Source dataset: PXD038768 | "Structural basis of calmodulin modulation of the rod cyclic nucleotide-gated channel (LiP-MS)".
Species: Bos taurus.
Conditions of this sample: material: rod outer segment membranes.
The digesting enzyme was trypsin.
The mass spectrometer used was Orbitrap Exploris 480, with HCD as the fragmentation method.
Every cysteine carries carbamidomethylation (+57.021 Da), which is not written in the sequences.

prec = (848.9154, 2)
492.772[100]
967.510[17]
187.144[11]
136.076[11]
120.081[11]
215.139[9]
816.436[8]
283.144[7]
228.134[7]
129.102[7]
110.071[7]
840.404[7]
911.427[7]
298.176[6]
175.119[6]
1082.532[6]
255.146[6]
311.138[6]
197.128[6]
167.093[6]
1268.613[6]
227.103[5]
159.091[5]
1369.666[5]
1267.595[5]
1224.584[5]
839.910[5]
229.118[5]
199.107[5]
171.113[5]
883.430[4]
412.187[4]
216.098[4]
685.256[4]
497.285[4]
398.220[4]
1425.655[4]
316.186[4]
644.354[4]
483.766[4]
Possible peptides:
  YFTWDPSRFPQPR: 90%
Elemental formula: C81H109N21O20 | Calculated monoisotopic mass: 1695.8158 Da | Mass error: +0.3 ppm | Intensity explained: 64% | Cleavages seen: 7 of 12 | Observed mass: 1695.816 Da | Order taken from the database: Y1-F2, W4-D5, P6-R8, P10-Q11
Peak assignments:
Imm-F 120.081
Imm-Y 136.076
Imm-W 159.091
y_1 175.119
y_2-NH3 255.146
a_2 283.144
b_2 311.138
b_3 412.187
y_8-H2O 2+ 483.766
y_8 2+ 492.772
y_4 497.285
y_5 644.354
prec-H2O 2+ 839.910
prec-NH3 2+ 840.404
y_8-NH3 967.510
y_9-NH3 1082.532
y_10-NH3 1268.613
y_11-NH3 1369.666
b_11 1425.655